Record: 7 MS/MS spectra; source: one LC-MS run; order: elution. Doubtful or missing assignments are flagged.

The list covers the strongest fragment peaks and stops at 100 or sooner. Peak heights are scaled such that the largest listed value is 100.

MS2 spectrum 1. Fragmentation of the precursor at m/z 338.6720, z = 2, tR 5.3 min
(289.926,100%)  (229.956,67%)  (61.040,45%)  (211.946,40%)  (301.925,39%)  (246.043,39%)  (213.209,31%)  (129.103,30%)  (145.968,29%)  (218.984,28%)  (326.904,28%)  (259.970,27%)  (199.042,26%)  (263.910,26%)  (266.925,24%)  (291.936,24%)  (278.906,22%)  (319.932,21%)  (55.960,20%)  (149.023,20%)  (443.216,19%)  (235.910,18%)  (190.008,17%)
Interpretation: KAASDAN (confidence 60%); alternatively none of these (confidence 40%)
What each peak is: none

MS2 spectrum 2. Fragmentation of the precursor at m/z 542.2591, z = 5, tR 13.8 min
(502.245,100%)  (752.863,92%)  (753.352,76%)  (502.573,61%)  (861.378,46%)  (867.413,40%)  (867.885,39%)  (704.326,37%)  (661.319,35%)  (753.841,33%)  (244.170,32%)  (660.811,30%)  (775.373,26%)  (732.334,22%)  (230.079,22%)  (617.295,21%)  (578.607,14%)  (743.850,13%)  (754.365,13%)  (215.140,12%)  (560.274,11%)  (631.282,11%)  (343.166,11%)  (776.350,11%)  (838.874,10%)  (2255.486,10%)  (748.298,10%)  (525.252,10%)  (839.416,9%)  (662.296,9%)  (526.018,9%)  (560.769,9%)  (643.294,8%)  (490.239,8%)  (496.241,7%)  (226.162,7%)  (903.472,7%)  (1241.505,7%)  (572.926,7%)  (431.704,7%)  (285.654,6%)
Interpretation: LKGDC[Carbamidomethyl]SAELGGDPSSNSEKPHC[Carbamidomethyl]HPK (confidence 99%)
Formula: C110H175N35O41S2
Mass error: +17.2 ppm
Intensity explained: 55%
Cleavages seen: 12 of 24
Order not fixed by the main ion series: L1-A7, L9-G10, G11-D12, S17-E18, P20-C22, P24-K25
What each peak is: 230.079 GGD internal, 244.170 y2, 502.245 y13+++, 560.274 y9++, 617.295 y10++, 643.294 b6-H2O, 660.811 y11++, 661.319 y11++ isotope, 704.326 y12++, 732.334 b7, 743.850 y13-H2O++, 752.863 y13++, 775.373 y6, 776.350 b22+++, 838.874 y15++, 861.378 b8, 903.472 y7

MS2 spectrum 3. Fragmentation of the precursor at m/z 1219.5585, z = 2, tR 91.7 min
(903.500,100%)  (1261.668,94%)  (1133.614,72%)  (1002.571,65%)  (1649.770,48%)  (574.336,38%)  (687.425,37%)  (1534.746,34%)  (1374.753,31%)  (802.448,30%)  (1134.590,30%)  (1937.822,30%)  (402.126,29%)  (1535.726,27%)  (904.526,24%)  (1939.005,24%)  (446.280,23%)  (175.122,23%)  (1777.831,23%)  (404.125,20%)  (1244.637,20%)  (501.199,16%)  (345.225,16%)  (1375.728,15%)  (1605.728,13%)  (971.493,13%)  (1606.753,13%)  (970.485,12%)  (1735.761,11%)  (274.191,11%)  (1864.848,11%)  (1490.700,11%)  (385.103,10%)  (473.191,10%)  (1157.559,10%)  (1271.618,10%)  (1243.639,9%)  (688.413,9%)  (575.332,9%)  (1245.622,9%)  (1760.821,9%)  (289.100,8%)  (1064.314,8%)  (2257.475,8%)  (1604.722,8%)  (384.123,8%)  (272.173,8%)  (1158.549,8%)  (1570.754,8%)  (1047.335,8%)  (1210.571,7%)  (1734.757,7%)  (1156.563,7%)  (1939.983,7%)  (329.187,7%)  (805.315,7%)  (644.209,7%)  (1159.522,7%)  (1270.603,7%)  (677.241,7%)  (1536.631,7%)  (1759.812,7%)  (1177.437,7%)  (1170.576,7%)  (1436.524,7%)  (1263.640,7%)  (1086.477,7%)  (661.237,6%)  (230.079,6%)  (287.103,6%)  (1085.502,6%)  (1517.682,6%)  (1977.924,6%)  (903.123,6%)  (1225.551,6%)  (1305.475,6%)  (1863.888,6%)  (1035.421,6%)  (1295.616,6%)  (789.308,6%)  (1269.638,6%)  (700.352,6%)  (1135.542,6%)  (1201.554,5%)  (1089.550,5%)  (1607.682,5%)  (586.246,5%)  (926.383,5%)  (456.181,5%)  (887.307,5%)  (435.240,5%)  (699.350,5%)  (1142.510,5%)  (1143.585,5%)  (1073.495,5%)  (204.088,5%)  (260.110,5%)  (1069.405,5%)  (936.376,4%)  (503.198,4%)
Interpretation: DNGDVC[Carbamidomethyl]QDC[Carbamidomethyl]IQMVTDIQTAVR (confidence 99%)
Formula: C96H160N30O38S3
Mass error: +14.5 ppm
Intensity explained: 60%
Cleavages seen: 19 of 20
Order not fixed by the main ion series: D1-N2
What each peak is: 175.122 y1, 230.079 b2, 260.110 VC[Carbamidomethyl] internal, 274.191 y2, 287.103 b3, 289.100 C[Carbamidomethyl]Q internal, 345.225 y3, 384.123 b4-H2O, 385.103 b4-NH3, 402.126 b4, 404.125 C[Carbamidomethyl]QD internal, 446.280 y4, 501.199 b5, 503.198 DVC[Carbamidomethyl]Q internal, 574.336 y5, 644.209 b6-NH3, 661.237 b6, 687.425 y6, 802.448 y7, 887.307 b8-NH3, 903.500 y8, 1002.571 y9, 1047.335 b9-NH3, 1133.614 y10, 1177.437 b10, 1210.571 prec-H2O++, 1243.639 y11-H2O, 1244.637 y11-NH3, 1261.668 y11, 1305.475 b11, 1374.753 y12, 1436.524 b12, 1534.746 y13, 1649.770 y14, 1759.812 y15-H2O, 1760.821 y15-NH3, 1777.831 y15

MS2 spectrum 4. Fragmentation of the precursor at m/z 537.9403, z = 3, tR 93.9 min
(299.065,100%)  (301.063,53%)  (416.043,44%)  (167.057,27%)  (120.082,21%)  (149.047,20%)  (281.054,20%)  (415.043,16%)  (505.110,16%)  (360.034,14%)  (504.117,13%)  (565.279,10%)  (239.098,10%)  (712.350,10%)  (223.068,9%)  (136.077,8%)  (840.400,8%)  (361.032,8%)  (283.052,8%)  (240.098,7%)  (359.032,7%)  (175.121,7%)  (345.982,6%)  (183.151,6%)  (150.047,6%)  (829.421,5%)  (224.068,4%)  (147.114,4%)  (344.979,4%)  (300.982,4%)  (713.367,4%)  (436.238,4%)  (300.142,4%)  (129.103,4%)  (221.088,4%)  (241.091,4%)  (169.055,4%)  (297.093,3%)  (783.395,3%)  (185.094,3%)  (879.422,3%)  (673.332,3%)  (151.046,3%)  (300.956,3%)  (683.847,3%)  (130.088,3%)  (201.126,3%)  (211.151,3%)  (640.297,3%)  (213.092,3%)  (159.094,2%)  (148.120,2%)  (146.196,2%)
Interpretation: DPPIYSVGAFENFR (confidence 90%)
Formula: C75H106N18O22
Mass error: +16.2 ppm
Intensity explained: 16%
Cleavages seen: 8 of 13
Order not fixed by the main ion series: D1-P2, P3-S6, N12-F13
What each peak is: 120.082 imm(F), 136.077 imm(Y), 175.121 y1, 185.094 a2, 213.092 b2, 436.238 y3, 565.279 y4, 673.332 b6, 712.350 y5, 783.395 y6, 829.421 b8, 840.400 y7

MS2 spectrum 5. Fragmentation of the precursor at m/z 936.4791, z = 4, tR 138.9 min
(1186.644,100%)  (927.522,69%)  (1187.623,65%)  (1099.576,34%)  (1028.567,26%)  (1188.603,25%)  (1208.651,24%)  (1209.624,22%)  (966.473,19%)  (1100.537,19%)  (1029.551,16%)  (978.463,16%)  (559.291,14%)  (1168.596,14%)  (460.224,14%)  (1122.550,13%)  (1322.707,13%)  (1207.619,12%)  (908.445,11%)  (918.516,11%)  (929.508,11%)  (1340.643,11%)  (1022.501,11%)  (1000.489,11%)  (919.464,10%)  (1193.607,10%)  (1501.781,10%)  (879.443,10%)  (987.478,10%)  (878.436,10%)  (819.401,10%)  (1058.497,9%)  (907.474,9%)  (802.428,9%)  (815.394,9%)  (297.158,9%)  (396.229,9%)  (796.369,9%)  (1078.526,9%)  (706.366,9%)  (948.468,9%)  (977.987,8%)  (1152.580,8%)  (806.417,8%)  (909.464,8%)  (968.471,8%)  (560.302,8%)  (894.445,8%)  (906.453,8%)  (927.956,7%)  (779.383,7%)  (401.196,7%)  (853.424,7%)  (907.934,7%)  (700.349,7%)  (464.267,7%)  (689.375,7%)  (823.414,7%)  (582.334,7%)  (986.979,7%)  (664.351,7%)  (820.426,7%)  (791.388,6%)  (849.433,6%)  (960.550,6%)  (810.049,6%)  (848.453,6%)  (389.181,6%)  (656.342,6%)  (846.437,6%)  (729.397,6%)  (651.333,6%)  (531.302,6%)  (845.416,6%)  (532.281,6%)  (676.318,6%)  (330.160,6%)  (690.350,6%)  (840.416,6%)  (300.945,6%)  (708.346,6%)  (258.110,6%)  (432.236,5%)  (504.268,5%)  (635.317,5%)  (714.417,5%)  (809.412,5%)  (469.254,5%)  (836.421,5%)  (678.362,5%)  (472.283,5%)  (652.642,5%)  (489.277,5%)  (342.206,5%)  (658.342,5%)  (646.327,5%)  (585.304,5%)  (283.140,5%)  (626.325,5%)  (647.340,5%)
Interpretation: YPQAVFLEVDVHQC[Carbamidomethyl]QGTAATNNISATPTFLFFR (confidence 90%)
Formula: C170H252N44O50S
Mass error: +16.6 ppm
Intensity explained: 43%
Cleavages seen: 15 of 32
Order not fixed by the main ion series: Y1-Q3, L7-E8, V9-Q15, G16-T17, A19-I23, P27-T28, F31-R33
What each peak is: 297.158 PQA internal, 342.206 LEV internal, 389.181 b3, 396.229 PQAV internal, 460.224 b4, 464.267 y7++, 469.254 y3, 489.277 VFLE internal, 559.291 b5, 582.334 y4, 585.304 y10-NH3++, 706.366 b6, 729.397 y5, 802.428 b7-NH3, 806.417 y14-NH3++, 907.934 b15++, 927.522 y7, 927.956 y17-NH3++, 948.468 b8, 977.987 b17-H2O++, 978.463 b17-NH3++, 986.979 b17++, 987.478 b17++ isotope, 1022.501 b18++, 1028.567 y8, 1029.551 b9-H2O, 1099.576 y9, 1100.537 y20-NH3++, 1168.596 y10-H2O, 1186.644 y10

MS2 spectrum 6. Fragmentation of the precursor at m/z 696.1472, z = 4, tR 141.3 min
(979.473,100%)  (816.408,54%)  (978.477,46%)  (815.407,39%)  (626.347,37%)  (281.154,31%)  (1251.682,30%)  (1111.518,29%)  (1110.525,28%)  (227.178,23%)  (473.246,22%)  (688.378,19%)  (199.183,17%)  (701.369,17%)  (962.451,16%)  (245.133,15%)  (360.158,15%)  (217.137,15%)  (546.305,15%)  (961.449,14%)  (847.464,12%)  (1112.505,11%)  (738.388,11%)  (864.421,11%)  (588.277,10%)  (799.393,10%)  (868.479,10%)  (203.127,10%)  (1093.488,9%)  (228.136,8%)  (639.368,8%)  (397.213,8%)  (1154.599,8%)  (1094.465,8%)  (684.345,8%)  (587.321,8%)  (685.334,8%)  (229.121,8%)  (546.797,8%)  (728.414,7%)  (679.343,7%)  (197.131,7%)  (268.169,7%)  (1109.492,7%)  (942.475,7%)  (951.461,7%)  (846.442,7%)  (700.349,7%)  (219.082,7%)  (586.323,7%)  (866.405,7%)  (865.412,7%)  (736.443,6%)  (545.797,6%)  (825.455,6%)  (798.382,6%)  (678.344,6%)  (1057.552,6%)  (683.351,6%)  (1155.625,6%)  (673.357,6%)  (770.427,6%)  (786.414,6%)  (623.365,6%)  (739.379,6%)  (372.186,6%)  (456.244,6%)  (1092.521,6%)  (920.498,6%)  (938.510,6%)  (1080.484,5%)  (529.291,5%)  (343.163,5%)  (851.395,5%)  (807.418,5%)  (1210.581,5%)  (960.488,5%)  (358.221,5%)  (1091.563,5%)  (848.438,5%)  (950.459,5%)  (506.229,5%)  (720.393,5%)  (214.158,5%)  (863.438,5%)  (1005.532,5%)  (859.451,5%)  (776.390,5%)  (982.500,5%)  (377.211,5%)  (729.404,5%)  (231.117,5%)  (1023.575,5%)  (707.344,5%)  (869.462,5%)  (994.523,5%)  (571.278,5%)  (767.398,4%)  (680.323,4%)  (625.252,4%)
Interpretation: LLLPVAEYFSGVQLPPHLSPFVTEK (confidence 90%)
Formula: C134H205N29O35
Mass error: +15.9 ppm
Intensity explained: 15%
Cleavages seen: 8 of 24
Order not fixed by the main ion series: L3-F9, S10-L14, P20-K25
What each peak is: 199.183 a2, 227.178 b2, 529.291 y9++, 626.347 y11++, 720.393 y6, 738.388 y13-NH3++, 807.418 y7, 859.451 y16-H2O++, 868.479 y16++, 920.498 y8, 1057.552 y9, 1154.599 y10, 1251.682 y11

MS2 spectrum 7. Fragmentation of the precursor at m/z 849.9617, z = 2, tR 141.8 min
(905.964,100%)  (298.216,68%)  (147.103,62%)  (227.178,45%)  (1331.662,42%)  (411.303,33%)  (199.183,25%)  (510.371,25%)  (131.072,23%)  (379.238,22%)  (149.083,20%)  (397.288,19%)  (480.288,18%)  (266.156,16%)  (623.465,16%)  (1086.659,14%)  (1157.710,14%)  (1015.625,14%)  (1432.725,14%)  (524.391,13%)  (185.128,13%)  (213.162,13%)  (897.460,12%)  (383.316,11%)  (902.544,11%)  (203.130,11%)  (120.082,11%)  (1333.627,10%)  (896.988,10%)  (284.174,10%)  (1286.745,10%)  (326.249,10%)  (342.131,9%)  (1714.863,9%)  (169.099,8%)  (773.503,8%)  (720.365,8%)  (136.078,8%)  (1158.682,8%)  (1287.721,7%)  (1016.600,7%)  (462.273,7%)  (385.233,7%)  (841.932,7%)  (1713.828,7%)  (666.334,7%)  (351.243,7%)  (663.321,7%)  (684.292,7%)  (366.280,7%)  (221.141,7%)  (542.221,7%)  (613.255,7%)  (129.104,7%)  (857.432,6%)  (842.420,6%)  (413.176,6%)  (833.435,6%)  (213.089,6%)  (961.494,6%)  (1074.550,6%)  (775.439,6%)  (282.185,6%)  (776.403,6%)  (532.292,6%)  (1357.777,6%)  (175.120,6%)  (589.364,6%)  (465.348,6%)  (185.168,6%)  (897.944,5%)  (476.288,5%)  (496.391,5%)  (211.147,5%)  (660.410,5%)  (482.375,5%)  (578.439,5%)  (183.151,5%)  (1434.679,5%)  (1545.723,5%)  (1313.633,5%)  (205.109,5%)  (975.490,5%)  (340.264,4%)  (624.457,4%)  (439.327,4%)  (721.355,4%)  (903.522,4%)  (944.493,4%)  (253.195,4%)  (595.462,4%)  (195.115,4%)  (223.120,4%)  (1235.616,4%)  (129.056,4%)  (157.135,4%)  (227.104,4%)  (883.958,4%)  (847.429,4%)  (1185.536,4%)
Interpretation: DPEAEAALELALSITR (confidence 90%)
Formula: C73H123N19O27
Mass error: +14.9 ppm
Intensity explained: 13%
Cleavages seen: 12 of 15
Order not fixed by the main ion series: D1-P2, S13-T15
What each peak is: 175.120 y1, 213.089 b2, 342.131 b3, 413.176 b4, 476.288 y4, 542.221 b5, 589.364 y5, 613.255 b6, 660.410 y6, 684.292 b7, 773.503 y7, 902.544 y8, 1015.625 y9, 1086.659 y10, 1157.710 y11, 1286.745 y12, 1357.777 y13
Probable second peptide in the scan: LLALLVIPPAITPGTDQLGMFTHK (3+), giving 227.178 b2, 284.174 y2, 298.216 b3, 411.303 b4, 532.292 y4, 1331.662 y12

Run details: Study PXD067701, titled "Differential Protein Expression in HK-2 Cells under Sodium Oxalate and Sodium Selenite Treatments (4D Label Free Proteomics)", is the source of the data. organism=Homo sapiens. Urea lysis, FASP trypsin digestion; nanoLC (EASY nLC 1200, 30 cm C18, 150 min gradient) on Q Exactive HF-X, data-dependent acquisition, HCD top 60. Recorded for this sample: strain: HK-2; material: cells; treatment: sodium oxalate. Cleaved with trypsin. Fragmentation technique: HCD.